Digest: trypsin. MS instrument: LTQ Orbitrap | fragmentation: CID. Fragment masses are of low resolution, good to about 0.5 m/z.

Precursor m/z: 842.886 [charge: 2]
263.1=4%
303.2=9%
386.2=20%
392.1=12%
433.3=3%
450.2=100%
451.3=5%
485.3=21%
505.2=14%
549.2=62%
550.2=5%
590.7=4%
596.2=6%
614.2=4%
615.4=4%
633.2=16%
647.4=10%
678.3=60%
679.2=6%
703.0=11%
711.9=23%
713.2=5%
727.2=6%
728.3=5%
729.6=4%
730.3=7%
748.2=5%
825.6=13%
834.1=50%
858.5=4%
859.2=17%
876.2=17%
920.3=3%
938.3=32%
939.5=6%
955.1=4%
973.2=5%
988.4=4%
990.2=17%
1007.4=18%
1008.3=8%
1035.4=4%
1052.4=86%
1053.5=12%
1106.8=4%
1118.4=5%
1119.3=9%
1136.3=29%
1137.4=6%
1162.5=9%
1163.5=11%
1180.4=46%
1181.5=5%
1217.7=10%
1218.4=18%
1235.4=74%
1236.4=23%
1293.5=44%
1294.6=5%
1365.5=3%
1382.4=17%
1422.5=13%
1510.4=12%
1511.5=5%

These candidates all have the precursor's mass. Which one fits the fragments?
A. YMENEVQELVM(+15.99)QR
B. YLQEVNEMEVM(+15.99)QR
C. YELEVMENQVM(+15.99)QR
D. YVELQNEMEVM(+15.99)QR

YVELQNEMEVM(+15.99)QR, listed as D.

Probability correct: 0.99
Peak identities: 303.2 = y2 +QR, 450.2 = y3 +M(+15.99), 549.2 = y4 +V, 678.3 = y5 +E, 938.3 = y7 +EM, 1052.4 = y8 +N, 1180.4 = y9 +Q, 590.7 = y9²⁺, 1293.5 = y10 +L, 647.4 = y10²⁺, 1422.5 = y11 +E, 711.9 = y11²⁺, 263.1 = b2 +YV, 392.1 = b3 +E, 505.2 = b4 +L, 633.2 = b5 +Q, 876.2 = b7 +NE, 1007.4 = b8 +M, 1136.3 = b9 +E, 1235.4 = b10 +V, 1382.4 = b11 +M(+15.99), 920.3 = y7-H2O, 1035.4 = y8-NH3, 1162.5 = y9-H2O, 1163.5 = y9-NH3, 730.3 = b6-NH3, 859.2 = b7-NH3, 1118.4 = b9-H2O, 1119.3 = b9-NH3, 1218.4 = b10-NH3, 1365.5 = b11-NH3, 834.1 = p-H2O²⁺, 451.3 = y3+i, 550.2 = y4+i, 679.2 = y5+i, 939.5 = y7+i, 1008.3 = b8+i, 1053.5 = y8+i, 1137.4 = b9+i, 1181.5 = y9+i, 1236.4 = b10+i, 1294.6 = y10+i